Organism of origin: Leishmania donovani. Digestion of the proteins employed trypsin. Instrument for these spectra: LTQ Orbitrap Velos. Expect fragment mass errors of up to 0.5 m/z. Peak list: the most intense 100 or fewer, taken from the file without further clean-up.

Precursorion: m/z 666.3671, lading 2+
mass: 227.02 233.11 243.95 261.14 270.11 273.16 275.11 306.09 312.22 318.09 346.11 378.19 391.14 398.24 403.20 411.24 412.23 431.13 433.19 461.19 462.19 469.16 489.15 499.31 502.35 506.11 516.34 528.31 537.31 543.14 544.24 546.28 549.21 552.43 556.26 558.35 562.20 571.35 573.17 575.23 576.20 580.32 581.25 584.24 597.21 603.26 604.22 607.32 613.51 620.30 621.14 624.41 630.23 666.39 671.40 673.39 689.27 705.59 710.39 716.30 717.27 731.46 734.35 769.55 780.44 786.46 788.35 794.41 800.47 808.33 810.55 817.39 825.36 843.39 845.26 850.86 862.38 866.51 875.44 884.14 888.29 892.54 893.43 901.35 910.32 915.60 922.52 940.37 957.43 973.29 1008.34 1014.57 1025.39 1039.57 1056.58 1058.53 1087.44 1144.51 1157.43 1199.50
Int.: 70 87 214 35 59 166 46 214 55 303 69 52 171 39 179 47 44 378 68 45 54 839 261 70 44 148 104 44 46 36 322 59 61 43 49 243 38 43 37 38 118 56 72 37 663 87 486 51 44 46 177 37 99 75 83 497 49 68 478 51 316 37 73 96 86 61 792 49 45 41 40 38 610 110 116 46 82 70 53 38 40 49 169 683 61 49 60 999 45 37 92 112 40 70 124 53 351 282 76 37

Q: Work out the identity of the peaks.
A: 788.35: y7, 901.35: y8, 673.39: y6, 431.13: b4, 544.24: b5, 318.09: b3, 1144.51: y10-17, 403.20: a4, 576.20: y5, 1014.57: y9, 516.34: a5, 1157.43: b11, 581.25: y10^2, 910.32: b9-17, 462.19: y4, 1058.53: b10

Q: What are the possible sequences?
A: GLFIIDPNGMVR (99%)

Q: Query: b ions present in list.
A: b3, b4, b5, b10 and b11.

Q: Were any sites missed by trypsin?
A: No, none.